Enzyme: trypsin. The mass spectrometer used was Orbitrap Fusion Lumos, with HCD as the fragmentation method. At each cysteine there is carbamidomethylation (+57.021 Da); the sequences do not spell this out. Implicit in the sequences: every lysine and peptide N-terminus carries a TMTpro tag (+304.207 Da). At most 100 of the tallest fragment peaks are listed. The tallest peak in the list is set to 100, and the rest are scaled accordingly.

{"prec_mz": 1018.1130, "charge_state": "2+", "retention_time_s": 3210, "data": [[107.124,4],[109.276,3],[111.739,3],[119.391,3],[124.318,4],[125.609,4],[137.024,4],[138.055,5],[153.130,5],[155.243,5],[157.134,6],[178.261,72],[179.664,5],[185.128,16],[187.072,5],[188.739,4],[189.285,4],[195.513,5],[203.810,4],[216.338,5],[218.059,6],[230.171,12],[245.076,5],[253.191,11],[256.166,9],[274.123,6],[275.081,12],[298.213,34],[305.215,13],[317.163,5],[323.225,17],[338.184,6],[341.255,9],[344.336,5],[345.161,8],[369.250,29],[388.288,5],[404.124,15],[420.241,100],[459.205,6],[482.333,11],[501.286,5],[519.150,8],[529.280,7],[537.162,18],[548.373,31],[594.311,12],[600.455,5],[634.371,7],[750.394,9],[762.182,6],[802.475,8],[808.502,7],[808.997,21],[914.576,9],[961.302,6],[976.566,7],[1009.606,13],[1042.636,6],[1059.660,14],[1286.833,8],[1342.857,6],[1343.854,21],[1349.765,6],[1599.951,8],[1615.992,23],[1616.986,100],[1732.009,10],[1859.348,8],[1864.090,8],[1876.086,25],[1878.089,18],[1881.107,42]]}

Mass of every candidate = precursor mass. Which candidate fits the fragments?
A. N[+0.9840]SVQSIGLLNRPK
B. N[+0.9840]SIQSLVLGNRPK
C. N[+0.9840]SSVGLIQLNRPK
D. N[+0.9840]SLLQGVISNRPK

N[+0.9840]SSVGLIQLNRPK, choice C. Series b and y, matched ions: 4 for A, 4 for B, 9 for C and 4 for D.

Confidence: 99%
Marked peaks:
* 305.215 = intact tag
* 420.241 = b1
* 548.373 = y2
* 594.311 = b3
* 750.394 = b5
* 808.502 = y12 2+
* 914.576 = y5-NH3
* 976.566 = b7
* 1009.606 = prec-NH3 2+
* 1042.636 = y6-NH3
* 1059.660 = y6
* 1342.857 = y9
* 1615.992 = y12